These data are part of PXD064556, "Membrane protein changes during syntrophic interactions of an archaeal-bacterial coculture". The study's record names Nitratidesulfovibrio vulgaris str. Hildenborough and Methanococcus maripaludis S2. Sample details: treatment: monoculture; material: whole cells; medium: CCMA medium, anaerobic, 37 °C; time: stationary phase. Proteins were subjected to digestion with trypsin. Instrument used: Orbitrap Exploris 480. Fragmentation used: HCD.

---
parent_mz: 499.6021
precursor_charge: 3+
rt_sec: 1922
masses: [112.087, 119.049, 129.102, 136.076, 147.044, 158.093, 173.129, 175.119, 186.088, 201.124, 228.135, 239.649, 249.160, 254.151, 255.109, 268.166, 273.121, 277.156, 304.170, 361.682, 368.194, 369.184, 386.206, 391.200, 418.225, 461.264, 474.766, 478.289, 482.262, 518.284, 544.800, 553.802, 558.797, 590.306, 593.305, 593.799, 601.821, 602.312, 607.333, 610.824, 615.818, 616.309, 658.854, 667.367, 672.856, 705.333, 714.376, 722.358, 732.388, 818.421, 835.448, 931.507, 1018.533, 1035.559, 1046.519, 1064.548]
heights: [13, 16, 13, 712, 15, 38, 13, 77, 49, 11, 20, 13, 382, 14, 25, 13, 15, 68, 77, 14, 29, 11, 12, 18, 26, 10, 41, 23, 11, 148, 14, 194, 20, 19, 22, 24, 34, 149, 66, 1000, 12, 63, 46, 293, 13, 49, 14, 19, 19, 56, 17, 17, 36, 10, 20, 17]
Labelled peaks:
- 175.119: y1 +R
- 478.289: y3 +FR
- 239.649: y3²⁺
- 607.333: y4 +E
- 304.170: y4²⁺
- 722.358: y5 +D
- 361.682: y5²⁺
- 835.448: y6 +L
- 418.225: y6²⁺
- 474.766: y7²⁺ +L
- 1035.559: y8 +S
- 518.284: y8²⁺
- 553.802: y9²⁺ +A
- 610.824: y10²⁺ +N
- 667.367: y11²⁺ +L
- 277.156: b2 +YL
- 391.200: b3 +N
- 158.093: y1-NH3
- 461.264: y3-NH3
- 590.306: y4-NH3
- 705.333: y5-NH3
- 818.421: y6-NH3
- 931.507: y7-NH3
- 1018.533: y8-NH3
- 544.800: y9-H2O²⁺
- 601.821: y10-H2O²⁺
- 602.312: y10-NH3²⁺
- 658.854: y11-NH3²⁺
- 249.160: a2
- 173.129: internal SL-CO
- 186.088: internal NA
- 201.124: internal SL
- 228.135: internal LN
- 255.109: internal NAS-H2O
- 273.121: internal NAS
- 386.206: internal LNAS
- 112.087: immonium R-NH3
- 136.076: immonium Y
Best candidate: YLNASLLDEFRR (prob. 0.99)
Formula: C67H105N19O20; Calculated monoisotopic mass: 1495.7783 Da; Explained intensity: 92%; Bond coverage: 10 of 11; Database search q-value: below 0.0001; Source protein: Type 2 DNA topoisomerase 6 subunit B (top6B, Q6LYK2); Position in protein: 386-397